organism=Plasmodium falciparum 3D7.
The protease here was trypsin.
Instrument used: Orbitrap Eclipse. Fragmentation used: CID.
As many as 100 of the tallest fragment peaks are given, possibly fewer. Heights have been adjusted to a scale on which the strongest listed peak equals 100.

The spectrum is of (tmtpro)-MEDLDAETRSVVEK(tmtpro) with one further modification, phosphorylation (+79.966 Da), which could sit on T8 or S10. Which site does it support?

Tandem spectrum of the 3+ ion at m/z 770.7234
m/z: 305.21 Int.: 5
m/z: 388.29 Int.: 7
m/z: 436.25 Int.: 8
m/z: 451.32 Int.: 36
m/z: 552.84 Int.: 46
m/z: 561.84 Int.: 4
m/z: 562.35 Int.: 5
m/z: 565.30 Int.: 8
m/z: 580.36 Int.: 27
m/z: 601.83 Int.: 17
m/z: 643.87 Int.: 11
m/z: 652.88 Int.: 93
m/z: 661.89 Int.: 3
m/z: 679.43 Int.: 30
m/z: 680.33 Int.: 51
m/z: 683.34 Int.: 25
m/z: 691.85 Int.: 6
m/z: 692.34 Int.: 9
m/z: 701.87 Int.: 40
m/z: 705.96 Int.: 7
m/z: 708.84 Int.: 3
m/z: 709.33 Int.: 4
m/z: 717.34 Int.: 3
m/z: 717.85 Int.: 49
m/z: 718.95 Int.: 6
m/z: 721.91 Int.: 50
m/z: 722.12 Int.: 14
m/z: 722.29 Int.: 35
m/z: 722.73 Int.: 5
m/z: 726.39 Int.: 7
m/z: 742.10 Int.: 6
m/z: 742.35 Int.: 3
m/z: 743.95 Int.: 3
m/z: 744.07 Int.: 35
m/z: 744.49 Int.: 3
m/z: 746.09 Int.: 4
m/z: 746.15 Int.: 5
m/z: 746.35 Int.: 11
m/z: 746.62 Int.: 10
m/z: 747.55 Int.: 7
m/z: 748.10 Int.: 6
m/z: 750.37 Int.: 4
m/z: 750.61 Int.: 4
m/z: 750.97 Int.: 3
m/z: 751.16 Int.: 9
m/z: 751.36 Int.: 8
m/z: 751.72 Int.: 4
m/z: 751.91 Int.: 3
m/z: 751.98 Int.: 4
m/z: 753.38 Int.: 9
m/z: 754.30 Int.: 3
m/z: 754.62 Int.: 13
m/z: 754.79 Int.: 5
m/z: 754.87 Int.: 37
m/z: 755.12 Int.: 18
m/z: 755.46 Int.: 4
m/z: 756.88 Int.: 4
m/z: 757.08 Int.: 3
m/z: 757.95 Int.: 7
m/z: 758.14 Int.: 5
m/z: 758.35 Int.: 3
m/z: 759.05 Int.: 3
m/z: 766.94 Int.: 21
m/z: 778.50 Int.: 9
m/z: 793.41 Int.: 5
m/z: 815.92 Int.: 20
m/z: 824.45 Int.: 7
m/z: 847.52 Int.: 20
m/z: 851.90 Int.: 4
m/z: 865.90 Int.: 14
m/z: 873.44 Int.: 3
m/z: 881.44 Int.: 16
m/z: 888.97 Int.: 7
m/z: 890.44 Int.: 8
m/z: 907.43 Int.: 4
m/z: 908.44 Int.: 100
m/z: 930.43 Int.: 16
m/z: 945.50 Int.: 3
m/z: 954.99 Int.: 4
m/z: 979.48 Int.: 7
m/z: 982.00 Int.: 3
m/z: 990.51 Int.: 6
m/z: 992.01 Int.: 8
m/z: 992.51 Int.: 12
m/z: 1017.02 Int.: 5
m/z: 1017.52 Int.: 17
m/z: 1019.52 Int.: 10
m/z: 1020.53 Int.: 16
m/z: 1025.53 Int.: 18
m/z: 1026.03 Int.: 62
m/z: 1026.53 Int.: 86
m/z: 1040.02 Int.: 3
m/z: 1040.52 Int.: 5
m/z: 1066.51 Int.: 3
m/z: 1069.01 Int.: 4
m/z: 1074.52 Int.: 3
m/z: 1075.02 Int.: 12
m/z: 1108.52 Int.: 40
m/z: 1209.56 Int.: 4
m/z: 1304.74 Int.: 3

The site is S10, and the peptide is written (tmtpro)-MEDLDAETRS(ph)VVEK(tmtpro). Ion evidence (b9++ at 683.34, y5+ at 945.50 and b8+ at 1209.56) fits S10, not T8.

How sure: 0.99
Annotation: 305.21 whole tag; 436.25 b1+; 451.32 y1+; 552.84 y7-H3PO4++; 562.35 y2-H2O+; 565.30 b2+; 580.36 y2+; 601.83 y7++; 652.88 y9-H3PO4++; 679.43 y3+; 680.33 b3+; 683.34 b9++; 701.87 y9++; 717.85 b10-H3PO4++; 766.94 y11-H3PO4++; 778.50 y4+; 793.41 b4+; 815.92 y11++; 824.45 y12-H3PO4++; 847.52 y5-H3PO4+; 865.90 b12++; 873.44 y12++; 881.44 b13-H3PO4++; 888.97 y13-H3PO4++; 908.44 b5+; 930.43 b13++; 945.50 y5+; 979.48 b6+; 1108.52 b7+; 1209.56 b8+; 1304.74 y9-H3PO4+